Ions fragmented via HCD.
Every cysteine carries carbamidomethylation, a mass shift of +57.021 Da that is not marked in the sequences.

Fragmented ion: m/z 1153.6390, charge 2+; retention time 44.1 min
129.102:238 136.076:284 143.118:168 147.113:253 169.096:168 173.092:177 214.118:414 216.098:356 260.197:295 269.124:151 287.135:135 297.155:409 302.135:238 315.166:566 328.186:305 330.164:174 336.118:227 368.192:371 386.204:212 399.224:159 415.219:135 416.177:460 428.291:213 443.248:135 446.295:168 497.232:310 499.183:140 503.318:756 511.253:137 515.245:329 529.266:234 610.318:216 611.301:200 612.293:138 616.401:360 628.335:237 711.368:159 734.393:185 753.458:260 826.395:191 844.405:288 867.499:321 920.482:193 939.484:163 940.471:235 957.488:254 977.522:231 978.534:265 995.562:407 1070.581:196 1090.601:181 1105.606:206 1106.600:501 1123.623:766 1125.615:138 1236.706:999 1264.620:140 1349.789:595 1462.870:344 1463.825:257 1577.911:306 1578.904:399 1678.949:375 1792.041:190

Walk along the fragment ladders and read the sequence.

Converting the precursor at m/z 1153.6390 (2+) to neutral mass gives 2305.263 Da.

The y ions, taken from the C-terminus, build up from water plus a proton (19.018):
y1 147.113: +128.095 = K
y2 260.197: +113.084 = L/I
y 446.295: +186.098 = maybe W, or S + V; order not shown
y 503.318: +57.023 = G
y 616.401: +113.083 = L/I
y 753.458: +137.057 = H
y 867.499: +114.041 = N
y 995.562: +128.063 = Q
y 1123.623: +128.061 = Q
y 1236.706: +113.083 = L/I
y 1349.789: +113.083 = L/I
y 1462.870: +113.081 = L/I
y 1577.911: +115.041 = D
y 1678.949: +101.038 = T
y 1792.041: +113.092 = L/I
Final y -> MH+: 514.23 = an unread stretch

b ladder, read from the N-terminal end, beginning with a proton (1.007):
b2 214.118: +213.111 = maybe G + R, or N + V; order not shown
b3 315.166: +101.048 = T
b4 386.204: +71.038 = A
b5 515.245: +129.041 = E
b6 628.335: +113.090 = L/I
b8 844.405: +216.070 = maybe D + T, or E + S; order not shown
b9 957.488: +113.083 = L/I
b10 1070.581: +113.093 = L/I

These steps get as far as <gap 213.111>TAELTDLLLQQNHLG<gap 186.098>LK, leaving the gaps open. L = Leu or Ile.

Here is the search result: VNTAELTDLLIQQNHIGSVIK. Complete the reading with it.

213.111 = VN (calculated 213.111)
186.098 = SV (calculated 186.100)
Its calculated mass is 2305.264 Da, and the precursor gives 2305.263.

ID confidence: confident
Identified fragments:
y1-H2O: 129.102
y1: 147.113
internal TA: 173.092
b2: 214.118
internal NT: 216.098
y2: 260.197
internal NTA-H2O: 269.124
internal NTA: 287.135
b3-H2O: 297.155
internal TAE: 302.135
b3: 315.166
internal LTD: 330.164
b4-H2O: 368.192
b4: 386.204
internal TAEL: 415.219
internal NTAE: 416.177
y4-H2O: 428.291
internal LTDL: 443.248
y4: 446.295
b5-H2O: 497.232
y5: 503.318
b5: 515.245
b6-H2O: 610.318
b6-NH3: 611.301
y6: 616.401
b6: 628.335
b7-H2O: 711.368
y7: 753.458
b8-H2O: 826.395
b8: 844.405
y8: 867.499
b9-H2O: 939.484
b9: 957.488
y9-NH3: 978.534
y9: 995.562
b10: 1070.581
y10-H2O: 1105.606
y10-NH3: 1106.600
y10: 1123.623
y11: 1236.706
y12: 1349.789
y13: 1462.870
y14: 1577.911
y14 M+1: 1578.904
y15: 1678.949
y16: 1792.041